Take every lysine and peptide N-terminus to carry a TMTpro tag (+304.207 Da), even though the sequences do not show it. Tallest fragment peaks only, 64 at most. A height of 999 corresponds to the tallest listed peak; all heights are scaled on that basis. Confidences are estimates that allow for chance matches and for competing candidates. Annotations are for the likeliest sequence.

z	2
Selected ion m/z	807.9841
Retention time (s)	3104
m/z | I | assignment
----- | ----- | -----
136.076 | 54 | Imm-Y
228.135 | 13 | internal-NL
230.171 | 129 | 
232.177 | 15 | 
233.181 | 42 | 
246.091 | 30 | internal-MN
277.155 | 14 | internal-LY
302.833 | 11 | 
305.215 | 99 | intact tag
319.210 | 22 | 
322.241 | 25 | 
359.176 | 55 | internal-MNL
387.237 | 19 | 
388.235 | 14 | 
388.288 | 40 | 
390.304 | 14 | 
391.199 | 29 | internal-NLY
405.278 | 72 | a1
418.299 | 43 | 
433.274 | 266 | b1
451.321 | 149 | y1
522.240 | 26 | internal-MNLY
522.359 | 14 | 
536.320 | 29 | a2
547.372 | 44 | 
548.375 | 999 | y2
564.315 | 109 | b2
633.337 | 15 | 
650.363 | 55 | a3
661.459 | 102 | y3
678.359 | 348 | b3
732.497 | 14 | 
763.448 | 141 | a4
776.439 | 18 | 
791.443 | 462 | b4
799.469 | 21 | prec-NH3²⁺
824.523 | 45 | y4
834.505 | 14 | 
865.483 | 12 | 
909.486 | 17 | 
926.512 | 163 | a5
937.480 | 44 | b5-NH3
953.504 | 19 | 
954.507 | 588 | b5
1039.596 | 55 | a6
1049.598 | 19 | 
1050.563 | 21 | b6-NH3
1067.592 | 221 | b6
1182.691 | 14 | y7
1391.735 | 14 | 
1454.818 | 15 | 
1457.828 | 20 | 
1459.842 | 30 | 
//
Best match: QMNLYIPK
Probability: 0.99
Modifications: only the fixed ones
Molecular formula: C62[13C]14H125N13[15N]4O18S
Theoretical neutral mass: 1613.9460 Da
Bond coverage: 7 of 7
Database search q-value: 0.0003
Protein match: Corticosteroid-binding globulin (Serpina6, Q06770)
Observed mass: 1613.954 Da
Residues the ladder does not order: none

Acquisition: Species sampled: Mus musculus. Recorded for this sample: run type: fraction series; material: white adipose tissue; fraction: basic pH reverse phase fraction 40. Cleavage enzyme: trypsin. Setup: Q Exactive HF, HCD.